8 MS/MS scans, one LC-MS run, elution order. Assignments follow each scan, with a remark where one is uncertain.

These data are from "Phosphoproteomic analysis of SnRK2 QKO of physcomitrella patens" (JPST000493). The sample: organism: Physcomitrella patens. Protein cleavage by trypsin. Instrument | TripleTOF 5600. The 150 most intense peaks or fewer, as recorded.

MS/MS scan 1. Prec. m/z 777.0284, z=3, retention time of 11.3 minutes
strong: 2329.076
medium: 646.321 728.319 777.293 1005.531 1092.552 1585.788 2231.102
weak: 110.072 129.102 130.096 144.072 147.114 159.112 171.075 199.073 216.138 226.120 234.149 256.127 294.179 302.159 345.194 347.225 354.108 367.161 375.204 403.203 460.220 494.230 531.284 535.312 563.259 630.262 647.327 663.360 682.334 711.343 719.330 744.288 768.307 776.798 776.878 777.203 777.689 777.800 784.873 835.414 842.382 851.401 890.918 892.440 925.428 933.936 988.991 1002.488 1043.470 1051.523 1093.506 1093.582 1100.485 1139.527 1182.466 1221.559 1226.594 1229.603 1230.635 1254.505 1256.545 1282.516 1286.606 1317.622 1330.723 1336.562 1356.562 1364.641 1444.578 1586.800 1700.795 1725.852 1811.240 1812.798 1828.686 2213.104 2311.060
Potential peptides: {"S[+79.9663]VSFKDPASTHSLGGDQTSISK": 0.65, "SVS[+79.9663]FKDPASTHSLGGDQTSISK": 0.30}
The peaks do not settle the modification site.
Peak labels (best match):
147.114: y1
234.149: y2
347.225: y3
535.312: y5
663.360: y6
835.414: y8
892.440: y9
1005.531: y10
1092.552: y11
1229.603: y12
1585.788: y16
1700.795: y17
354.108: b3
744.288: b6
1100.485: b10
719.330: b13++
129.102: y1-H2O
216.138: y2-H2O
842.382: y17-NH3++
256.127: b3-H3PO4
403.203: b4-H3PO4
531.284: b5-H3PO4
646.321: b6-H3PO4
1002.488: b10-H3PO4
1139.527: b11-H3PO4
1226.594: b12-H3PO4
784.873: b16-H3PO4++
2329.076: precursor
110.072: imm H
647.327: b6-H3PO4 iso1
1586.800: y16 iso1

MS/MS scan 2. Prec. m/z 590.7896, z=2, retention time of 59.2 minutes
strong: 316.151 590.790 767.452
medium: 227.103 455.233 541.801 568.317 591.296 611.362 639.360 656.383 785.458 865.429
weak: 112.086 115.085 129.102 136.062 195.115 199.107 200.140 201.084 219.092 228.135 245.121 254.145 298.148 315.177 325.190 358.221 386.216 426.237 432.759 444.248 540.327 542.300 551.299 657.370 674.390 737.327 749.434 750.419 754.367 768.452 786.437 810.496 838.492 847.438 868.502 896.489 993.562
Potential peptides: {"ASRAS[+79.9663]LAKPEA": 0.90, "AS[+79.9663]RASLAKPEA": 0.05}
The peaks do not settle the modification site.
Share of listed intensity explained: 79%; Residues the ladder does not order: A1-R3, S5-A7, P9-A11
Peak labels (best match):
316.151: y3
444.248: y4
315.177: b3
386.216: b4
737.327: b7
865.429: b8
201.084: y2-H2O
426.237: y4-H2O
298.148: b3-NH3
455.233: b5-H3PO4
568.317: b6-H3PO4
639.360: b7-H3PO4
767.452: b8-H3PO4
432.759: b9-H3PO4++
993.562: b10-H3PO4
358.221: a4
541.801: precursor-H3PO4++
590.790: precursor++
199.107: internal PE-CO
200.140: internal AK
227.103: internal PE
112.086: imm R-NH3
542.300: precursor-H3PO4++ iso1
591.296: precursor++ iso1
768.452: b8-H3PO4 iso1

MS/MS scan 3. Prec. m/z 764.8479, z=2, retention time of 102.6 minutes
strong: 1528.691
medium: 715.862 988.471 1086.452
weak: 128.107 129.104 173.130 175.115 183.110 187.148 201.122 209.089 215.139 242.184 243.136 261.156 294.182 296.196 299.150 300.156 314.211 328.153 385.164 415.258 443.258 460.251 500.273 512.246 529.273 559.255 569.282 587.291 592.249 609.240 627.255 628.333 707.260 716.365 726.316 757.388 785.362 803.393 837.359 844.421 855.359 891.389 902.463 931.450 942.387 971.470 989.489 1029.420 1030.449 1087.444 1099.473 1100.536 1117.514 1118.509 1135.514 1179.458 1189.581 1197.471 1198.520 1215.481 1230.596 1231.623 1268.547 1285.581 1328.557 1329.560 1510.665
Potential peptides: {"VTLEGSSEVS[+79.9663]PTSR": 0.98}
Share of listed intensity explained: 88%; Residues the ladder does not order: V1-T2, P11-S13
Peak labels:
175.115: y1
460.251: y4
627.255: y5
726.316: y6
855.359: y7
942.387: y8
1029.420: y9
1086.452: y10
1215.481: y11
1328.557: y12
201.122: b2
314.211: b3
443.258: b4
500.273: b5
803.393: b8
902.463: b9
529.273: y5-H3PO4
609.240: y5-H2O
628.333: y6-H3PO4
757.388: y7-H3PO4
837.359: y7-H2O
844.421: y8-H3PO4
931.450: y9-H3PO4
988.471: y10-H3PO4
1117.514: y11-H3PO4
1197.471: y11-H2O
559.255: y11-H3PO4++
1230.596: y12-H3PO4
183.110: b2-H2O
296.196: b3-H2O
569.282: b6-H2O
785.362: b8-H2O
971.470: b10-H3PO4
173.130: a2
415.258: a4
715.862: precursor-H3PO4++
1528.691: precursor
215.139: internal TL
243.136: internal LE
300.156: internal LEG
716.365: precursor-H3PO4++ iso1
1118.509: y11-H3PO4 iso1
1329.560: y12 iso1

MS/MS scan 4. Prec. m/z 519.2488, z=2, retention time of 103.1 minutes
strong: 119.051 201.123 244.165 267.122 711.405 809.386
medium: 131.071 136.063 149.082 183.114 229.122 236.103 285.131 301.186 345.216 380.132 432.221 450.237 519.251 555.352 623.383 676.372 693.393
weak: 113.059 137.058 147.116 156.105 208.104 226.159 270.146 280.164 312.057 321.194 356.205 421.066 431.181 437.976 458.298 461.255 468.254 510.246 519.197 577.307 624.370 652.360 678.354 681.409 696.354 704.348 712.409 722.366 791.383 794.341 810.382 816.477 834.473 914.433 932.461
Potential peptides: {"DLSS[+79.9663]PITPK": 0.98}
Share of listed intensity explained: 51%; Residues the ladder does not order: D1-L2
Peak labels:
147.116: y1
244.165: y2
345.216: y3
458.298: y4
555.352: y5
722.366: y6
809.386: y7
229.122: b2
794.341: b7
226.159: y2-H2O
624.370: y6-H3PO4
704.348: y6-H2O
711.405: y7-H3PO4
791.383: y7-H2O
356.205: y7-H3PO4++
696.354: b7-H3PO4
201.123: a2
510.246: precursor-H2O++
519.251: precursor++
712.409: y7-H3PO4 iso1
810.382: y7 iso1

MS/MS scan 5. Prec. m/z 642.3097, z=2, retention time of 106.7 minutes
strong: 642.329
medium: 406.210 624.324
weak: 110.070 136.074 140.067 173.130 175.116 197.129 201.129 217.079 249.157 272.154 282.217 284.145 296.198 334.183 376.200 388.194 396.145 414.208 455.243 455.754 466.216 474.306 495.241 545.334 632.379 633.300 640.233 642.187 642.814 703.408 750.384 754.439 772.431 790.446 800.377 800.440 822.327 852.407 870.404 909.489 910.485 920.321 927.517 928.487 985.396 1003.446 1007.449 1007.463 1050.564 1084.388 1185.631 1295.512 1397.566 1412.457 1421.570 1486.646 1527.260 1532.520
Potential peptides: {"YIHS[+79.9663]ASASVLR": 0.99}
Share of listed intensity explained: 19%; Residues the ladder does not order: Y1-I2, S8-L10
Peak labels:
175.116: y1
474.306: y4
545.334: y5
632.379: y6
703.408: y7
870.404: y8
1007.463: y9
414.208: b3
772.431: y8-H3PO4
852.407: y8-H2O
909.489: y9-H3PO4
455.243: y9-H3PO4++
495.241: y9-H2O++
249.157: a2
633.300: precursor-H2O++
110.070: imm H
136.074: imm Y
910.485: y9-H3PO4 iso1

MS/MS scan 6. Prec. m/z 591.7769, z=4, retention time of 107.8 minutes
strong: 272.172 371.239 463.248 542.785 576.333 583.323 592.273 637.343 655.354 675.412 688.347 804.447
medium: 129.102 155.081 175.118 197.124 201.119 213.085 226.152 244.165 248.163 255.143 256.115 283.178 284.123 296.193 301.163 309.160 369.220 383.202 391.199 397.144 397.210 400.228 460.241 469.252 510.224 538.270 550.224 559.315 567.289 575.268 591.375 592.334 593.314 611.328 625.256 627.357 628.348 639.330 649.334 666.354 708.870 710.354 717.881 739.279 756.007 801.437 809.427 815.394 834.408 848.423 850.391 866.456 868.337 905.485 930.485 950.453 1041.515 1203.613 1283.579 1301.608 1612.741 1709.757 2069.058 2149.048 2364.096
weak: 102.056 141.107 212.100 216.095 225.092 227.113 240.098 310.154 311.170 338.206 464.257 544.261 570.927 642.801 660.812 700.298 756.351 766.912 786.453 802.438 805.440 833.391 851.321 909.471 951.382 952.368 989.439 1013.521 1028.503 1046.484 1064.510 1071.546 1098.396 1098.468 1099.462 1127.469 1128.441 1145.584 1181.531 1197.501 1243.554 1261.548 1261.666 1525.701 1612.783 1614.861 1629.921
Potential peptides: {"VGSRPGTPGGVSS[+79.9663]RPQT[+79.9663]PDVPR": 0.45, "VGSRPGTPGGVS[+79.9663]SRPQT[+79.9663]PDVPR": 0.40, "VGSRPGT[+79.9663]PGGVSSRPQT[+79.9663]PDVPR": 0.10}
The peaks do not settle the modification site.
Peak labels (best match):
175.118: y1
272.172: y2
371.239: y3
583.323: y5
989.439: y8
700.298: y11++
1709.757: y15
400.228: b4
655.354: b7
809.427: b9
866.456: b10
255.143: y2-NH3
666.354: y6-H3PO4
1301.608: y11-H3PO4
383.202: b4-NH3
637.343: b7-H2O
848.423: b10-H2O
639.330: b14-H3PO4++
1046.484: b21-H3PO4++
129.102: a2
627.357: a7
567.289: precursor-H3PO4++++
2364.096: precursor
301.163: internal GSR
311.170: internal PGGV

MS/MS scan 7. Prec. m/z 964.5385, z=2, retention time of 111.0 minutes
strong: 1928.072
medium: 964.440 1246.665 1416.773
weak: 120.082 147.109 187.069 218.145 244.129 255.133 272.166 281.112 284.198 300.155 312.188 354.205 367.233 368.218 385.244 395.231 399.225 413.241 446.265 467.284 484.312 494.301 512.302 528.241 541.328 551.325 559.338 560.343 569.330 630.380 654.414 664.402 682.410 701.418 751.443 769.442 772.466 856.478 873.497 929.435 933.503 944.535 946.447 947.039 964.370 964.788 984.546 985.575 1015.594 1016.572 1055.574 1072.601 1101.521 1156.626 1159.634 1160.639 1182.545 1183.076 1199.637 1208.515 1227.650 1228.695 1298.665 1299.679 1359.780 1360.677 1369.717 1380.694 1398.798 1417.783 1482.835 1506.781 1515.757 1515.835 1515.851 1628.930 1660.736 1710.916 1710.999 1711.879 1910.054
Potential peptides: {"EGLLVGISSGAATAAAIEVAK": 0.99}
Share of listed intensity explained: 80%; Residues the ladder does not order: E1-G2, E18-V19, A20-K21
Peak labels:
446.265: y4
559.338: y5
630.380: y6
701.418: y7
772.466: y8
873.497: y9
944.535: y10
1015.594: y11
1072.601: y12
1159.634: y13
1246.665: y14
1416.773: y16
1515.835: y17
1628.930: y18
187.069: b2
300.155: b3
413.241: b4
512.302: b5
569.330: b6
682.410: b7
769.442: b8
856.478: b9
984.546: b11
1055.574: b12
1156.626: b13
1227.650: b14
1369.717: b16
1482.835: b17
1710.916: b19
541.328: y5-H2O
395.231: b4-H2O
494.301: b5-H2O
551.325: b6-H2O
664.402: b7-H2O
751.443: b8-H2O
272.166: a3
385.244: a4
484.312: a5
1928.072: precursor
244.129: internal AAT
284.198: internal GLL
1160.639: y13 iso1
1417.783: y16 iso1

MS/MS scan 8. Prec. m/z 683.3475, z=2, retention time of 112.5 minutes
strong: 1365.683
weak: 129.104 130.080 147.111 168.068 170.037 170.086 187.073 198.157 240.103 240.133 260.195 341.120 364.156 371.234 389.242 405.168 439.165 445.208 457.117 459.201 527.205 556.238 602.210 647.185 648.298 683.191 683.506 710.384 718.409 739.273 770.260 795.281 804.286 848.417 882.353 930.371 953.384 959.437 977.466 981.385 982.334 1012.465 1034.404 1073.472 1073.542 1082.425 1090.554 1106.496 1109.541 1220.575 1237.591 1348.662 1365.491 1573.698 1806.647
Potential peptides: {"KQEFDTVEEIK": 0.99}
Share of listed intensity explained: 54%; Residues the ladder does not order: E3-D5, T6-V7
Peak labels:
147.111: y1
260.195: y2
389.242: y3
718.409: y6
1109.541: y9
1237.591: y10
648.298: b5
848.417: b7
977.466: b8
1106.496: b9
371.234: y3-H2O
1220.575: y10-NH3
240.133: b2-NH3
959.437: b8-H2O
1365.683: precursor